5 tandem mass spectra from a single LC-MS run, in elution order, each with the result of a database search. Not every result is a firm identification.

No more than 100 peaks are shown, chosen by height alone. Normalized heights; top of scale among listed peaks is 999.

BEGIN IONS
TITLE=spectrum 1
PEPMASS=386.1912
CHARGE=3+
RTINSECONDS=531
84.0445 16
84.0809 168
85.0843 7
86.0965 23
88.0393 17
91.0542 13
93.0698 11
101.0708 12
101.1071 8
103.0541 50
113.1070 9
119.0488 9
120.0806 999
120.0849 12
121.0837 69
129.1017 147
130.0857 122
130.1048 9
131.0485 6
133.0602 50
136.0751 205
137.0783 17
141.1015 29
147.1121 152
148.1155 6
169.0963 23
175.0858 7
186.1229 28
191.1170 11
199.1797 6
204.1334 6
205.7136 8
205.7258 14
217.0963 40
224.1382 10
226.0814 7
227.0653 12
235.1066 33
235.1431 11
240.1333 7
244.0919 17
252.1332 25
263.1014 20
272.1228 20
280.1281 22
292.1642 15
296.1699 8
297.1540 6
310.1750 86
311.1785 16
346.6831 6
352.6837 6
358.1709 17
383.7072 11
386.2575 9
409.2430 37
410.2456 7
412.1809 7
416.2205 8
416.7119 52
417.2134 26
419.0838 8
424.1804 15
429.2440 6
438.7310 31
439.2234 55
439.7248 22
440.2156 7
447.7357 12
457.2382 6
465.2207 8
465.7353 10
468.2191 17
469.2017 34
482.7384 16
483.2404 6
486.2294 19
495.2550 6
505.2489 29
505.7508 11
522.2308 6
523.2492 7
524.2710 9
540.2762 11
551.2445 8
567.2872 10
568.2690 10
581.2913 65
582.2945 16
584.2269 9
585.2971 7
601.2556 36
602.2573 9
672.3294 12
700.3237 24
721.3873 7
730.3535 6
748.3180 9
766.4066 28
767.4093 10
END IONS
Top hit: FDQK(cam)GDVYK [moderate, 75%]; alternatively another sequence or form [very low, 25%]
Peaks accounted for:
84.0445	immonium Q-NH3
84.0809	immonium K-NH3
85.0843	immonium K-NH3 isotope
88.0393	immonium D
101.0708	immonium Q
101.1071	immonium K
120.0806	immonium F
121.0837	immonium F isotope
129.1017	y1-H2O
130.0857	y1-NH3
130.1048	y1-H2O isotope
136.0751	immonium Y
137.0783	immonium Y isotope
147.1121	y1
148.1155	y1 isotope
235.1066	a2
244.0919	internal-DQ
263.1014	b2
272.1228	internal-GDV
280.1281	b4-NH3^2+
292.1642	y2-H2O
310.1750	y2
311.1785	y2 isotope
358.1709	internal-K(cam)GD
383.7072	y6^2+
409.2430	y3
410.2456	y3 isotope
438.7310	y7-H2O^2+
439.2234	y7-NH3^2+
439.7248	y7-NH3^2+ isotope
447.7357	y7^2+
457.2382	internal-K(cam)GDV
486.2294	internal-DQK(cam)G
505.2489	y8^2+
505.7508	y8^2+ isotope
524.2710	y4
581.2913	y5
582.2945	y5 isotope
748.3180	b6
766.4066	y6
767.4093	y6 isotope

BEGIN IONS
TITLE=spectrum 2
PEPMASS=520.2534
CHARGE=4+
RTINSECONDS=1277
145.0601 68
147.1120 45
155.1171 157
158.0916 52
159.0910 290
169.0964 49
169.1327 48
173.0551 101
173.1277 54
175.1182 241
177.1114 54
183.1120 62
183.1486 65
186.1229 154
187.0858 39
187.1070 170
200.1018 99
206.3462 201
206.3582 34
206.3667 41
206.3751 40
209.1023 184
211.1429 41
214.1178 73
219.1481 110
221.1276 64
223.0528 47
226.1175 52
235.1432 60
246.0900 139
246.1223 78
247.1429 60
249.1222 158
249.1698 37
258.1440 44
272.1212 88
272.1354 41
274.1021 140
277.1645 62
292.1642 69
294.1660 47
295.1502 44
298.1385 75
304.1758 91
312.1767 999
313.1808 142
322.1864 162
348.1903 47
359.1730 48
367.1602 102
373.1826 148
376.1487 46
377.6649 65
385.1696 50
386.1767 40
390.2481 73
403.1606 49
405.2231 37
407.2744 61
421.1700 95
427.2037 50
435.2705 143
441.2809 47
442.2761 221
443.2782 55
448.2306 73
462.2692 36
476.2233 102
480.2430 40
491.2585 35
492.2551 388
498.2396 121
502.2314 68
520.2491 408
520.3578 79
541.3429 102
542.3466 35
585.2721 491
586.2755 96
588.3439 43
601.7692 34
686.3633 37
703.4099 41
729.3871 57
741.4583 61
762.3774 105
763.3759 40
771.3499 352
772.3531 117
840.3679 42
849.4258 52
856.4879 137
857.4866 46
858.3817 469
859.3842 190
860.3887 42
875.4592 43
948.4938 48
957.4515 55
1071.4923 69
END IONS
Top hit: GDVYKAQIMNVSWSADHR picked at isotope +1 [very high, 99%]
Chemical formula: C90H137N27O28S; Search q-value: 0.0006; Species: Mus musculus
Peaks accounted for:
145.0601	a2
158.0916	y1-NH3
159.0910	immonium W
169.0964	internal-VS-H2O
173.0551	b2
175.1182	y1
186.1229	internal-NV-CO
187.1070	internal-VS
200.1018	internal-AQ
214.1178	internal-NV
246.0900	internal-MN
272.1212	b3
274.1021	internal-SAD
292.1642	internal-YK
294.1660	y2-H2O
295.1502	y2-NH3
312.1767	y2
313.1808	y2 isotope
359.1730	internal-IMN
373.1826	internal-VSW
377.6649	y6-NH3^2+
427.2037	y3
441.2809	internal-KAQI
462.2692	internal-VYKA
491.2585	internal-YKAQ
498.2396	y4
585.2721	y5
586.2755	y5 isotope
601.7692	y10^2+
762.3774	b7
763.3759	b7 isotope
771.3499	y6
772.3531	y6 isotope
840.3679	y7-H2O
858.3817	y7
859.3842	y7 isotope
860.3887	y7 2nd isotope
875.4592	b8
957.4515	y8
1071.4923	y9

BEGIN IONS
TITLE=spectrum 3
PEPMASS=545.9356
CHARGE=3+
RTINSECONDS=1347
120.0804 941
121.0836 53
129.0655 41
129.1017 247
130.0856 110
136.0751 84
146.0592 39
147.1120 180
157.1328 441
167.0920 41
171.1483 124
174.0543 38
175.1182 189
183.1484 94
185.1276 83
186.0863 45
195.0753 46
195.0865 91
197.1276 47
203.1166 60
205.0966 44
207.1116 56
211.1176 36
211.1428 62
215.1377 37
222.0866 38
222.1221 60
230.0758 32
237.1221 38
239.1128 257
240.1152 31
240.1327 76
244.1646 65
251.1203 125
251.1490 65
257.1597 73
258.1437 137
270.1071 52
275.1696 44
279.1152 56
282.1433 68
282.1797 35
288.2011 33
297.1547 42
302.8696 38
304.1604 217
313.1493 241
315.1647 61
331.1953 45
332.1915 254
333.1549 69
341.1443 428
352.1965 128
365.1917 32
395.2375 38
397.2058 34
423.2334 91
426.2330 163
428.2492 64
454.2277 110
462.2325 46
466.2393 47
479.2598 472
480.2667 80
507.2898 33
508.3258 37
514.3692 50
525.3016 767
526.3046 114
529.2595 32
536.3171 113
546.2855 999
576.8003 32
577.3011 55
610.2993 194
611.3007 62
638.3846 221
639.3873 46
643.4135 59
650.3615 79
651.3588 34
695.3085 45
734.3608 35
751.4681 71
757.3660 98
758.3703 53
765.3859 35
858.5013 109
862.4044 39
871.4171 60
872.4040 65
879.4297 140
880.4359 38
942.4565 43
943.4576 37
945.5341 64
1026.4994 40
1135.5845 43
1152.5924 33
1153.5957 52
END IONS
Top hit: AITHLNN(deam)NFMFGQK [high, 85%]; alternatively AITHLNNN(deam)FMFGQK [very low, 10%]; alternatively AITHLN(deam)NNFMFGQK [very low, 5%]
These differ only in where the modification sits.
Chemical formula: C73H110N20O21S; Mass error: -1.6 ppm; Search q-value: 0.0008; Species: Mus musculus
Peaks accounted for under the best match:
120.0804	immonium F
121.0836	immonium F isotope
129.1017	y1-H2O
130.0856	y1-NH3
147.1120	y1
157.1328	a2
185.1276	b2
203.1166	b4-H2O^2+
240.1327	y4^2+
257.1597	y2-H2O
258.1437	y2-NH3
275.1696	y2
315.1647	y3-NH3
332.1915	y3
333.1549	internal-FGQ
352.1965	internal-ITH
365.1917	internal-HLN
395.2375	a4
423.2334	b4
462.2325	y4-NH3
466.2393	internal-THLN
479.2598	y4
480.2667	y4 isotope
508.3258	a5
536.3171	b5
610.2993	y5
611.3007	y5 isotope
650.3615	b6
651.3588	b6 isotope
757.3660	y6
758.3703	y6 isotope
765.3859	b7
862.4044	b8-NH3
871.4171	y7
879.4297	b8
880.4359	b8 isotope
1026.4994	b9

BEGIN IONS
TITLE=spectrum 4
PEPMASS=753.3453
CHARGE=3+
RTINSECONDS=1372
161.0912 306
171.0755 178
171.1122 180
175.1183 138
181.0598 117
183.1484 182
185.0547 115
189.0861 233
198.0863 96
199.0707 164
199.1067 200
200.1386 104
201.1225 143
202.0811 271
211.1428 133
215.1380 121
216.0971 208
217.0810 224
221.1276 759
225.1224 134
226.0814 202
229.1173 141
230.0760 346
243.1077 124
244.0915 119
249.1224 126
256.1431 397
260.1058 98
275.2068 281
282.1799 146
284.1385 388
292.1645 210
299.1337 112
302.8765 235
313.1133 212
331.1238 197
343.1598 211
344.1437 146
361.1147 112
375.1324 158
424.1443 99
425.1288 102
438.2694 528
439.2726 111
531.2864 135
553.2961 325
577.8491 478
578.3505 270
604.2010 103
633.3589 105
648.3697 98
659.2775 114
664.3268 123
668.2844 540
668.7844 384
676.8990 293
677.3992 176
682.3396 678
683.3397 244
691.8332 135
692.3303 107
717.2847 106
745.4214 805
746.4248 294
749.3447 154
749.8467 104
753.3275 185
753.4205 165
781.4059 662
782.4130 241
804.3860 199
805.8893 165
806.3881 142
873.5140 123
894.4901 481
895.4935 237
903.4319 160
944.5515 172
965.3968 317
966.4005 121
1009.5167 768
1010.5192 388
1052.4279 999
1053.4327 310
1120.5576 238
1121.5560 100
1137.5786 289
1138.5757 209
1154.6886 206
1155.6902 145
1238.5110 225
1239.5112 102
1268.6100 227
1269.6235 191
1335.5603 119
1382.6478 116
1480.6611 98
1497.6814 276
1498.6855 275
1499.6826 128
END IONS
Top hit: TSQNSELN(deam)NMQDLVEDYKK picked at isotope +1 [high, 85%]; alternatively TSQN(deam)SELN(deam)NMQDLVEDYKK [very low, 5%]
Deamidation and a 13C precursor both add about 1 Da.
Chemical formula: C93H149N25O38S; Species: Homo sapiens
Peaks accounted for under the best match:
161.0912	a2
171.0755	b2-H2O
189.0861	b2
275.2068	y2
299.1337	b3-H2O
313.1133	internal-NSE-H2O
331.1238	internal-NSE
343.1598	internal-LN(deam)N
344.1437	internal-VED
361.1147	internal-N(deam)NM
375.1324	internal-MQD
438.2694	y3
439.2726	y3 isotope
553.2961	y4
664.3268	y5-H2O
682.3396	y5
683.3397	y5 isotope
691.8332	y11^2+
692.3303	y11^2+ isotope
749.3447	y12^2+
749.8467	y12^2+ isotope
781.4059	y6
782.4130	y6 isotope
805.8893	y13^2+
806.3881	y13^2+ isotope
894.4901	y7
895.4935	y7 isotope
1009.5167	y8
1010.5192	y8 isotope
1120.5576	y9-NH3
1121.5560	y9-NH3 isotope
1137.5786	y9
1138.5757	y9 isotope
1268.6100	y10
1269.6235	y10 isotope
1382.6478	y11
1480.6611	y12-NH3
1497.6814	y12
1498.6855	y12 isotope
1499.6826	y12 2nd isotope

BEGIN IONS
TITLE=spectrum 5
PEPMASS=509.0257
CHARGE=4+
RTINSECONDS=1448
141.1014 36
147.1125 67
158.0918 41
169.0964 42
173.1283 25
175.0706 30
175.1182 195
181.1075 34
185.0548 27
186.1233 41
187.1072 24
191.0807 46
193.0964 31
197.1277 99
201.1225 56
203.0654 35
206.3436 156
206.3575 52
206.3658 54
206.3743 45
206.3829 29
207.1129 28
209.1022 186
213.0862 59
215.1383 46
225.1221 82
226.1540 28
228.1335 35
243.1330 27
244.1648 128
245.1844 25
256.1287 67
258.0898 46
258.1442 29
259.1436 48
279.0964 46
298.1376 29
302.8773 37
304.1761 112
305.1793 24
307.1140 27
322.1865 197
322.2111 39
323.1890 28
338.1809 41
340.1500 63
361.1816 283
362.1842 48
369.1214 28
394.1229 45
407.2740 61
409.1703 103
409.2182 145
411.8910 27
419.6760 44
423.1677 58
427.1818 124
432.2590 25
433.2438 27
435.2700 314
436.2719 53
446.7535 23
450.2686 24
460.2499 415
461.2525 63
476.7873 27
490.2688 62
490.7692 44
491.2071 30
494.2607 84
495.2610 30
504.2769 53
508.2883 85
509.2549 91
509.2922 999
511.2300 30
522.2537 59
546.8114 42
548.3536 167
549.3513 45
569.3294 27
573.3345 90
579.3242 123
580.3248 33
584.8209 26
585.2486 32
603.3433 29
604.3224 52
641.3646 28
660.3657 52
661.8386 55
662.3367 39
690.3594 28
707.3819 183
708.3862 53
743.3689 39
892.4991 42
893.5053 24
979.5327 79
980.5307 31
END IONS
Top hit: HALIIYDDLSK(cam)QAVAYR [high, 90%]
Chemical formula: C92H145N25O27; Mass error: -0.2 ppm; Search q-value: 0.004
Peaks accounted for:
158.0918	y1-NH3
175.1182	y1
181.1075	a2
209.1022	b2
304.1761	b3-H2O
305.1793	b3-H2O isotope
322.1865	b3
323.1890	b3 isotope
338.1809	y2
394.1229	internal-YDD
407.2740	a4
409.2182	y3
435.2700	b4
436.2719	b4 isotope
446.7535	y7^2+
490.2688	y8^2+
490.7692	y8^2+ isotope
546.8114	y9^2+
548.3536	b5
579.3242	y5
580.3248	y5 isotope
604.3224	y10^2+
661.8386	y11^2+
662.3367	y11^2+ isotope
690.3594	y6-NH3
707.3819	y6
708.3862	y6 isotope
743.3689	y12^2+
892.4991	y7
893.5053	y7 isotope
979.5327	y8
980.5307	y8 isotope

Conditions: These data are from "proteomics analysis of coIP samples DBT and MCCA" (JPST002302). Species: Mus musculus. Conditions of this sample: treatment: anti-DBT antibody pull-down. Proteolytic enzyme: trypsin. The instrument was Q Exactive, and the fragmentation method was HCD.